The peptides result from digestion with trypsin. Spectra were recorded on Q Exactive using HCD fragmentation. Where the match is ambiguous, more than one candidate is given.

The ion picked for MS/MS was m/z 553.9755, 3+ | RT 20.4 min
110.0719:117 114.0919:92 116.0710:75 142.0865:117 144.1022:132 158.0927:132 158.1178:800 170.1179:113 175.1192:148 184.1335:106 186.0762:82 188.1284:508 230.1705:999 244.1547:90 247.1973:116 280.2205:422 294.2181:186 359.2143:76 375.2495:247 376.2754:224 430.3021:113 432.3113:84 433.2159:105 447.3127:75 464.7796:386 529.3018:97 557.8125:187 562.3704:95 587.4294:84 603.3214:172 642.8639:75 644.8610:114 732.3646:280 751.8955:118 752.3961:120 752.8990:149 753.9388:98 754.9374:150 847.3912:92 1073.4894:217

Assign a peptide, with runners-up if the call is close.
  (+229.16)-K(+229.16)PEDEGIGSGGR, probability 99%

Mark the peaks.
y1-NH3 at 158.0927, y1 at 175.1192, intact tag at 230.1705, b1²⁺ at 294.2181, y5 at 433.2159, b4²⁺ at 464.7796, b5²⁺ at 529.3018, b6²⁺ at 557.8125, b1 at 587.4294, y7 at 603.3214, b8²⁺ at 642.8639, y8 at 732.3646, y9 at 847.3912, y11 at 1073.4894